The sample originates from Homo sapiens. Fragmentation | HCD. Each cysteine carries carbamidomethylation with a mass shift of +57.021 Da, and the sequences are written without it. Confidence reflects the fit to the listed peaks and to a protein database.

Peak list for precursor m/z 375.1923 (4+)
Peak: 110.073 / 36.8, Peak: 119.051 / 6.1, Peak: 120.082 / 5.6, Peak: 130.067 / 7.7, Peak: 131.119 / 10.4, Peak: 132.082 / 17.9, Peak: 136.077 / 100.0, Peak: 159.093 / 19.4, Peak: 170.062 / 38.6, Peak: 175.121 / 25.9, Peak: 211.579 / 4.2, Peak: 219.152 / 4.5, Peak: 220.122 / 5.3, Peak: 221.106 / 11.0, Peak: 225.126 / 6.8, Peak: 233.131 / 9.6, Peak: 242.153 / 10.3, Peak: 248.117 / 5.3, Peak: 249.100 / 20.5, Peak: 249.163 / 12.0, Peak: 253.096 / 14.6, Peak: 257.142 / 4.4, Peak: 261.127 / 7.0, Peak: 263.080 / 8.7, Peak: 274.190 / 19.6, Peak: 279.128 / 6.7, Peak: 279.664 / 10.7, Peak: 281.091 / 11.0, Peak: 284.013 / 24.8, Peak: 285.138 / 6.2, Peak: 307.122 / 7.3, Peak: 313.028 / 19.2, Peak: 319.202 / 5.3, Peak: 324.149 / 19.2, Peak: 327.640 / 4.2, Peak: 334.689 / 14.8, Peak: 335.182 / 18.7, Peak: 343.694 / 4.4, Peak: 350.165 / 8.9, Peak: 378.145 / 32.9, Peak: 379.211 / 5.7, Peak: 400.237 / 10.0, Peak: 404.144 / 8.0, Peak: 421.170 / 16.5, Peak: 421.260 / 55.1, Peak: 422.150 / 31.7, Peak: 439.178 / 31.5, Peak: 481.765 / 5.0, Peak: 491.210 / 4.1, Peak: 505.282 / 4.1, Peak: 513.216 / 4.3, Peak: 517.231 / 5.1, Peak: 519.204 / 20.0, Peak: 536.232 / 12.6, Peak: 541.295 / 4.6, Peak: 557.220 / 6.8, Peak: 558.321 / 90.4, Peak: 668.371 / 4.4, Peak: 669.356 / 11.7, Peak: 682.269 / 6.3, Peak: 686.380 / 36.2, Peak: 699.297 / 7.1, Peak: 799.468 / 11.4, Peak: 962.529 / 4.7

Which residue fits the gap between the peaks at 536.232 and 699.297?
The distance between the peaks is 163.065, which fits the residue mass of tyrosine (Y), 163.063.

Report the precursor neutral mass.
Take the m/z, subtract 1.00728, multiply what remains by 4, and you get 1496.740 Da.

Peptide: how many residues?
Number of residues: 11.

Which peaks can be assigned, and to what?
{"y1": 175.121, "y2": 274.190, "y3": 421.260, "y4": 558.321, "y4^2+": 279.664, "y5": 686.380, "y5^2+": 343.694, "y6": 799.468, "y6^2+": 400.237, "y7": 962.529, "y7^2+": 481.765, "b2": 324.149, "b3": 439.178, "b4": 536.232, "b5": 699.297, "y4-NH3": 541.295, "y5-NH3": 669.356, "y5-NH3^2+": 335.182, "b3-H2O": 421.170, "int PY-CO": 233.131, "int IQ": 242.153, "int HD": 253.096, "int HF-CO": 257.142, "int PY": 261.127, "int HF": 285.138, "int IQH": 379.211, "int HDPY": 513.216, "H immonium": 110.073, "F immonium": 120.082, "Y immonium": 136.077, "W immonium": 159.093}

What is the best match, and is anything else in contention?
1. WHDPYIQHFVR (very strong)

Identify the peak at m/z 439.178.
What appears at m/z 439.178 is b3, namely the first 3 residues (WHD), charge 1+.

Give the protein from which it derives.
Leucine carboxyl methyltransferase 1 (LCMT1, Q9UIC8), residues 46 to 56.

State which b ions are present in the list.
b2, b3, b4 and b5.

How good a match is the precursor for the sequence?
The calculated m/z is 375.1901, so the error is +5.8 ppm.